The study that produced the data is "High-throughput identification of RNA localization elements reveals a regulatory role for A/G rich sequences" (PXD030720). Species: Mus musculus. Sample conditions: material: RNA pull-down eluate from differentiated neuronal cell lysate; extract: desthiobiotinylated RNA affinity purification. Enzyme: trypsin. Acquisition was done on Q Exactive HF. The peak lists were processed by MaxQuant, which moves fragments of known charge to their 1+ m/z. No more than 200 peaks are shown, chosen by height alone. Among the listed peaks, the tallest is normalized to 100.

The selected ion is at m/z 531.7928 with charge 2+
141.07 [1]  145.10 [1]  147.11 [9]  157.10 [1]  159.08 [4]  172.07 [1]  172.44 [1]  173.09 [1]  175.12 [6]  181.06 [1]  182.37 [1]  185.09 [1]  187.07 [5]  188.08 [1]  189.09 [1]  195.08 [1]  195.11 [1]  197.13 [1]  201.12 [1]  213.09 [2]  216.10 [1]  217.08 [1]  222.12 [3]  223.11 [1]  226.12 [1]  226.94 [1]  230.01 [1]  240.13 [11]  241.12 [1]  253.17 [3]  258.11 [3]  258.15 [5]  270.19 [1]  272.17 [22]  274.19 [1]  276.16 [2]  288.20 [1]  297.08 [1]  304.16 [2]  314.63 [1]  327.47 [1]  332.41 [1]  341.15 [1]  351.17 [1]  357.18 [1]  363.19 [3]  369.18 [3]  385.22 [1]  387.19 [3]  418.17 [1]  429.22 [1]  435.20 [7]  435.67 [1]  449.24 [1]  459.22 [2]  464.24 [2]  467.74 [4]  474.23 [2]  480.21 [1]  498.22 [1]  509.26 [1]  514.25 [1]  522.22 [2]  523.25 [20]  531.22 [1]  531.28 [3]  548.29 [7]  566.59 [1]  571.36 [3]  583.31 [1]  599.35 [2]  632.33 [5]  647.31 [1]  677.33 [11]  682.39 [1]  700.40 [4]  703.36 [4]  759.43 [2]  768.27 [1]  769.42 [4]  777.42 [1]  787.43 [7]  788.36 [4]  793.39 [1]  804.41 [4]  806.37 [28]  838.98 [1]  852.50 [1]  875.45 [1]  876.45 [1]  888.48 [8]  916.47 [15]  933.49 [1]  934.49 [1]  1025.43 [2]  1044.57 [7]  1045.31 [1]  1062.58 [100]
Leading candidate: LRDTLTSEK, probability 99%
Modified residues: none
Elemental formula: C44H79N13O17
Mass error: -0.6 ppm
Intensity explained: 45%
Bond coverage: 6 of 8
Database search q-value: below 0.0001
Protein match: Calcyclin-binding protein (Cacybp, Q9CXW3)
Stretches of unproven order: L1-R2, T4-L5
Explained peaks: 1062.58 = precursor | 916.47 = b8 | 147.11 = y1 | 888.48 = a8 | 787.43 = b7 | 258.15 = y2-18 | 700.40 = b6 | 769.42 = b7-18 | 363.19 = y3 | 253.17 = b2-17 | 571.36 = a5 | 759.43 = a7 | 599.35 = b5 | 276.16 = y2 | 464.24 = y4 | 385.22 = b3 | 682.39 = b6-18 | 270.19 = b2 | 793.39 = y7